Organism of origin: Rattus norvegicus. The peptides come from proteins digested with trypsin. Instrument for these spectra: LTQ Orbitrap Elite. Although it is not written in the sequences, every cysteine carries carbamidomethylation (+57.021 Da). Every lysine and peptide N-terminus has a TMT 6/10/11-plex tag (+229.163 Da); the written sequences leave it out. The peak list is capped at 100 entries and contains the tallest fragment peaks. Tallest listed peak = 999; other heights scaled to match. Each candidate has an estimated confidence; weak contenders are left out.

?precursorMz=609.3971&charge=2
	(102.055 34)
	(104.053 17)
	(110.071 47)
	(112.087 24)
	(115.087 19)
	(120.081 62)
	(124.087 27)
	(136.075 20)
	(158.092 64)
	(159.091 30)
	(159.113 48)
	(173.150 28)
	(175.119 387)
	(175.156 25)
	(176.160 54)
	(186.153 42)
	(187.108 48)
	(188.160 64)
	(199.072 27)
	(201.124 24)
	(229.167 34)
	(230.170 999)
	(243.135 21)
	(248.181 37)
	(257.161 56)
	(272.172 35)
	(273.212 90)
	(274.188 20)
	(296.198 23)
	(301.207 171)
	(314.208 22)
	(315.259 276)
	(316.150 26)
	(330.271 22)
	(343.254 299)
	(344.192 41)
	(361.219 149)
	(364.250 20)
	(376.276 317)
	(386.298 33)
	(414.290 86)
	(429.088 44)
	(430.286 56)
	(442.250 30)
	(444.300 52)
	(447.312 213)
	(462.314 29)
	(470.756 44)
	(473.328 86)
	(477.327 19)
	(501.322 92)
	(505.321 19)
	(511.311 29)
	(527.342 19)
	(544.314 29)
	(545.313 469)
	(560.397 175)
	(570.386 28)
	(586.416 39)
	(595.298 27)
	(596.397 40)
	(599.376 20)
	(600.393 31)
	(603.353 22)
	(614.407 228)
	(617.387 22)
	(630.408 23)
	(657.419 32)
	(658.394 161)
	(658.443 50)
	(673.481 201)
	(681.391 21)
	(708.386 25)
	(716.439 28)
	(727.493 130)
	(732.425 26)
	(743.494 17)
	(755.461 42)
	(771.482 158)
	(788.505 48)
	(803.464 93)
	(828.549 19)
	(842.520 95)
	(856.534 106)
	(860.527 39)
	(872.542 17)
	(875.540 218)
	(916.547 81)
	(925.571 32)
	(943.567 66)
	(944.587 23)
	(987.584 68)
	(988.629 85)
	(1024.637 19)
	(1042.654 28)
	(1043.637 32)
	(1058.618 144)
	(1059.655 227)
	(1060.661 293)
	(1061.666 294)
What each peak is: 230.170 cleaved tag | 315.259 a_1 | 316.150 int SDI | 343.254 b_1 | 376.276 y_1 | 430.286 b_2 | 447.312 y_2 | 545.313 b_3 | 560.397 y_3 | 600.393 prec-H2O²⁺ | 658.394 b_4 | 673.481 y_4 | 771.482 b_5 | 788.505 y_5 | 842.520 b_6 | 875.540 y_6
Assignment: ISDILAK [45%] or LSDLIAK [45%] or ISDLLAK [5%]
The sequence fits with Ile and with Leu.
Observed mass: 1216.780 Da